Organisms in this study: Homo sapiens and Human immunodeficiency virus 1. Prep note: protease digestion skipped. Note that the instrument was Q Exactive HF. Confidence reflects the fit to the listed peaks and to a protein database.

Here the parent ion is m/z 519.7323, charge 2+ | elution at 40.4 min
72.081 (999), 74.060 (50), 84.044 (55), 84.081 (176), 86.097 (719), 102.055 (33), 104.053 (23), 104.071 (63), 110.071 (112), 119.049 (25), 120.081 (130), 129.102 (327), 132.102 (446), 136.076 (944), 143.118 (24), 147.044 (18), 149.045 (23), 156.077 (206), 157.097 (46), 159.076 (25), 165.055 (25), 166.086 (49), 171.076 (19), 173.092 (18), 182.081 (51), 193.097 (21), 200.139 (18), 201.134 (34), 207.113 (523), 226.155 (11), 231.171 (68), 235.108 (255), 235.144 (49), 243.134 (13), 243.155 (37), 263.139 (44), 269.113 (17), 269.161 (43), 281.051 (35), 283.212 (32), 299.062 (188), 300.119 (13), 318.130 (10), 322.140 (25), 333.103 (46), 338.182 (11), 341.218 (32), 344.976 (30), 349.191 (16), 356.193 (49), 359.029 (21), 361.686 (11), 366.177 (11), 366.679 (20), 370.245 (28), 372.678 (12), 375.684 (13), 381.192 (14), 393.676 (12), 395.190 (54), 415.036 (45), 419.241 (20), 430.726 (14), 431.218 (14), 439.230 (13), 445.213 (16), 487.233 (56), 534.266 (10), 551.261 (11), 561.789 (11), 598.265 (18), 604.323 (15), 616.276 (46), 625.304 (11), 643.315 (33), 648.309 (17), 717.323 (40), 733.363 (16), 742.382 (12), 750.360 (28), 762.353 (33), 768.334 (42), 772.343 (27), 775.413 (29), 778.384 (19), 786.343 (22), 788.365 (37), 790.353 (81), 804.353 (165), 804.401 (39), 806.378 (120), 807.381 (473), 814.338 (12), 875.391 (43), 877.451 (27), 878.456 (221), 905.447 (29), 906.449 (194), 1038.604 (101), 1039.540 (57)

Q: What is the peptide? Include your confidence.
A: YASTEMSLH
Est. probability: 99%
Could also be: none

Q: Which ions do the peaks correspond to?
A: {"imm. T": 74.06, "imm. E-H2O": 84.04, "imm. L/I": 86.10, "imm. E": 102.06, "imm. M": 104.05, "imm. H": 110.07, "imm. Y": 136.08, "y1": 156.08, "a2": 207.11, "b2": 235.11, "y2": 269.16, "int STE-H2O": 300.12, "int STE": 318.13, "b3": 322.14, "y3-H2O": 338.18, "y3": 356.19, "y7-H2O^2": 393.68, "y4": 487.23, "y5-H2O": 598.27, "y5": 616.28, "y6": 717.32, "y7-H2O": 786.34, "y7": 804.35, "y8": 875.39}

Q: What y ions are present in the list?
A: y1, y2, y3, y4, y5, y6, y7 and y8.

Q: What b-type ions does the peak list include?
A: b2 and b3.

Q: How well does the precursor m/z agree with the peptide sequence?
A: Theoretical m/z = 519.7317, thus error = +1.2 ppm.